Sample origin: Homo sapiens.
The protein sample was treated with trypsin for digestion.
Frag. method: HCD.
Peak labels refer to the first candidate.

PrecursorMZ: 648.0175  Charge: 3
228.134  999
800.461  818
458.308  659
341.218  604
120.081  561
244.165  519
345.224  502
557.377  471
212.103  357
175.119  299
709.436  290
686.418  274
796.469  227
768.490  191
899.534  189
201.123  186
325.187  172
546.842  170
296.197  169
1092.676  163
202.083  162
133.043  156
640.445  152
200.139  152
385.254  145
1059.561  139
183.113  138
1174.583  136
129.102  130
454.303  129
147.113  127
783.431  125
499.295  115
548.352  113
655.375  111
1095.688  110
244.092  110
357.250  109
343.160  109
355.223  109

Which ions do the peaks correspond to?
228.13 is b(2) | 800.46 is y(7) | 458.31 is y(4) | 341.22 is b(3) | 345.22 is y(3) | 557.38 is y(5) | 175.12 is y(1) | 686.42 is y(6) | 899.53 is y(8) | 201.12 is internal-IS | 202.08 is internal-SN | 133.04 is imm C(cam) | 200.14 is a(2) | 1059.56 is y(9) | 183.11 is internal-IS-H2O | 1174.58 is y(10) | 454.30 is b(4) | 783.43 is y(7)-NH3 | 655.38 is b(6) | 244.09 is internal-NE | 343.16 is internal-NLD

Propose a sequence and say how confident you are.
LNIISNLDC(+57.02)VNEVIGIR [0.99]

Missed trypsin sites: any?
None.

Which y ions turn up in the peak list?
y1, y3, y4, y5, y6, y7, y8, y9 and y10.

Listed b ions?
b2, b3, b4 and b6.

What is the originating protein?
Serine/threonine-protein phosphatase 2A 65 kDa regulatory subunit A alpha isoform (PPP2R1A, P30153), residues 382 to 398 (shared; other genes: 1).